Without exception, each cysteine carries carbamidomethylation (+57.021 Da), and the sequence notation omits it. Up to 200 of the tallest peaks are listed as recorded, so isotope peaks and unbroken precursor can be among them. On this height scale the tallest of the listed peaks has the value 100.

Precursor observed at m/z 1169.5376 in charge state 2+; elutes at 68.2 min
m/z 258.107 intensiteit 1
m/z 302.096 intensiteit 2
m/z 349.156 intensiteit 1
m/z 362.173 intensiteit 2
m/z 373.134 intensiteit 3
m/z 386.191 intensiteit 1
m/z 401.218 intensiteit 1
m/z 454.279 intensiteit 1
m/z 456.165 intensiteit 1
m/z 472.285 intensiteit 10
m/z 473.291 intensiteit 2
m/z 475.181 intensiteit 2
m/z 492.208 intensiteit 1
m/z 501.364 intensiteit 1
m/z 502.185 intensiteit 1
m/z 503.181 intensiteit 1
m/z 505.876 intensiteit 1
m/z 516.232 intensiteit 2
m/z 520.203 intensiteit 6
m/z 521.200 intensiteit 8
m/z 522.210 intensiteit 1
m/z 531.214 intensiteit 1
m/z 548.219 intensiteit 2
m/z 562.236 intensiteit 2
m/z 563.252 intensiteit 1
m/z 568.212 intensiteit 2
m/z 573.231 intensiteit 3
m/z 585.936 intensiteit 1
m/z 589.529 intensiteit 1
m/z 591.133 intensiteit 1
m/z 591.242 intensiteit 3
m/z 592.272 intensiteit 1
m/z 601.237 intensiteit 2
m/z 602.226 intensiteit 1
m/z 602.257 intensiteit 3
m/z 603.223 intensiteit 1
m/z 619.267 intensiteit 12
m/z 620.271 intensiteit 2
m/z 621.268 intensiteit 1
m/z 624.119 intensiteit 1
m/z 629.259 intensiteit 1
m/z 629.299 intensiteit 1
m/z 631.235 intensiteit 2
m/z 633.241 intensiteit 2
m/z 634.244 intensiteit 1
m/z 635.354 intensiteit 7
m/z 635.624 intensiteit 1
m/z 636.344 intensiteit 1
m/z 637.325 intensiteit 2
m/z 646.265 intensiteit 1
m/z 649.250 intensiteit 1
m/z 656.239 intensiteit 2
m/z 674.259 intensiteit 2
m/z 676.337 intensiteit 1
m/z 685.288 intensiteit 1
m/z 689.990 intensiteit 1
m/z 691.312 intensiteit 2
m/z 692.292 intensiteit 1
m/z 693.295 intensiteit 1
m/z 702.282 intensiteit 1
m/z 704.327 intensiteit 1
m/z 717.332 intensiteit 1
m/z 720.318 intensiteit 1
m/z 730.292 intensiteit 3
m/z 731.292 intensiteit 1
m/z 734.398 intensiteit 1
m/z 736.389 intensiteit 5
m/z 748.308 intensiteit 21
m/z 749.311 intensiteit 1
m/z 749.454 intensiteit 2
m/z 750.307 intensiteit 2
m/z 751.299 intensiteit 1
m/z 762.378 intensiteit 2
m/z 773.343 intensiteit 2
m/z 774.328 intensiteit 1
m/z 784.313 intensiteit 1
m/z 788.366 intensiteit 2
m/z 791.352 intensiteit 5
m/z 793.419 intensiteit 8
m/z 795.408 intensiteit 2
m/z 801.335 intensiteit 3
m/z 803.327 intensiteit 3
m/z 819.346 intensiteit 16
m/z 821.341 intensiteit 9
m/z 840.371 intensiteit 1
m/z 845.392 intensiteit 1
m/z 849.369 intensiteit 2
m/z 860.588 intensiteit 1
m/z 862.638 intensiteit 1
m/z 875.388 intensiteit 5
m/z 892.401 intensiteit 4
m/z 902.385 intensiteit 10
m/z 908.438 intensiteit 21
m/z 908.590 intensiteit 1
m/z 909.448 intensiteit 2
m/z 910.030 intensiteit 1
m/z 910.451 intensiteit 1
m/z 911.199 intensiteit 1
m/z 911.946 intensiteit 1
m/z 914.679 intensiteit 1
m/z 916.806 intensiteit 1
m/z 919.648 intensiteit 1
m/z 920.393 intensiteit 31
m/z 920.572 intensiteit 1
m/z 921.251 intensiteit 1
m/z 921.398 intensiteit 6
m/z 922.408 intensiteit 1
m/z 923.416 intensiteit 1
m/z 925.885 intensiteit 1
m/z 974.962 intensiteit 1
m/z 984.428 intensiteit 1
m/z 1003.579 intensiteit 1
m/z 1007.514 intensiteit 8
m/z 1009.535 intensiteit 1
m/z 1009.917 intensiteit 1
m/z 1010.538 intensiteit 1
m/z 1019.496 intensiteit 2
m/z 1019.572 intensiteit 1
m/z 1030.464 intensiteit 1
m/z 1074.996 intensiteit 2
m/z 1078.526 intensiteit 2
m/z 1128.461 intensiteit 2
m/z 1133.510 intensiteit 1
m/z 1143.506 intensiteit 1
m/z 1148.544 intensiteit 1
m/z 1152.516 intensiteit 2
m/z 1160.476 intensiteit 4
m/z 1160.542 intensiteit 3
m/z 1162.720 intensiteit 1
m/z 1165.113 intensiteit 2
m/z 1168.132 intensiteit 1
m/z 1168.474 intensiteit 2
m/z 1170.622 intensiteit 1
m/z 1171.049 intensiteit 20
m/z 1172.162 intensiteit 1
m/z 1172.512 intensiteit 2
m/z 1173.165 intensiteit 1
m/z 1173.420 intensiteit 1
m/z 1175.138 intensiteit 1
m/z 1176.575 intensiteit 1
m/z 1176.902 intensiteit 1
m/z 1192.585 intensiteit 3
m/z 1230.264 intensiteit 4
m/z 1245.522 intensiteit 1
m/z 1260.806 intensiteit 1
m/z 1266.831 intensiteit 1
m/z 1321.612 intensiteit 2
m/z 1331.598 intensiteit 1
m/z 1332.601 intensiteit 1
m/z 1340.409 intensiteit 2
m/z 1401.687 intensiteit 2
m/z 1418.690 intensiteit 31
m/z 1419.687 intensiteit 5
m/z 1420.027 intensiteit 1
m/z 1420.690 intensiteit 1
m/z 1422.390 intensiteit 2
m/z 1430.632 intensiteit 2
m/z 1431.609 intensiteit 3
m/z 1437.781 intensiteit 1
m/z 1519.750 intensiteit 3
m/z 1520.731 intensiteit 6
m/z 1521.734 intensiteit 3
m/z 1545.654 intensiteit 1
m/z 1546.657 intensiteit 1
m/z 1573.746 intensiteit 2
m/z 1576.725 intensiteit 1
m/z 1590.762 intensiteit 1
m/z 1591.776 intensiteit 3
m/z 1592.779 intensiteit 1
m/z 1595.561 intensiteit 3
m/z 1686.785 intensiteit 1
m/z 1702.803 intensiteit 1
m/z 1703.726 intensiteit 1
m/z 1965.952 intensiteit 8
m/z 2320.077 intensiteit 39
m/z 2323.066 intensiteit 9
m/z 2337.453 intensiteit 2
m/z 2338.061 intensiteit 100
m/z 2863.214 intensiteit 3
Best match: DGEAFVEATPENAVN[Deamidated]GTYPLSR [firm]
Modifications: deamidation on N15; Theoretical neutral mass: 2337.0761 Da; Error: -6.6 ppm; Share of listed intensity explained: 59%; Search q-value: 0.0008; Measured neutral mass: 2337.061 Da; Stretches of unproven order: D1-E3, P19-R22
Explained peaks: 472.285 is y4; 635.354 is y5; 736.389 is y6; 793.419 is y7; 908.438 is y8; 1007.514 is y9; 1078.526 is y10; 1192.585 is y11; 1321.612 is y12; 1418.690 is y13; 1519.750 is y14; 1590.762 is y15; 1965.952 is y18; 302.096 is b3; 373.134 is b4; 520.203 is b5; 619.267 is b6; 748.308 is b7; 819.346 is b8; 920.393 is b9; 1430.632 is b14; 1545.654 is b15; 1703.726 is b17; 454.279 is y4-H2O; 1573.746 is y15-NH3; 1702.803 is y16-NH3; 974.962 is y18-NH3 2+; 1074.996 is y20-NH3 2+; 502.185 is b5-H2O; 730.292 is b7-H2O; 801.335 is b8-H2O; 902.385 is b9-H2O; 1128.461 is b11-H2O; 492.208 is a5; 720.318 is a7; 791.352 is a8; 892.401 is a9; 1160.542 is precursor-H2O 2+; 2338.061 is precursor; 258.107 is int(GEA); 473.291 is y4 M+1; 620.271 is b6 M+1; 731.292 is b7-H2O M+1; 749.311 is b7 M+1; 909.448 is y8 M+1; 910.451 is y8 M+2; 921.398 is b9 M+1; 922.408 is b9 M+2; 1419.687 is y13 M+1; 1420.690 is y13 M+2; 1546.657 is b15 M+1

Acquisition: Protein cleavage by trypsin. Which instrument? timsTOF Pro.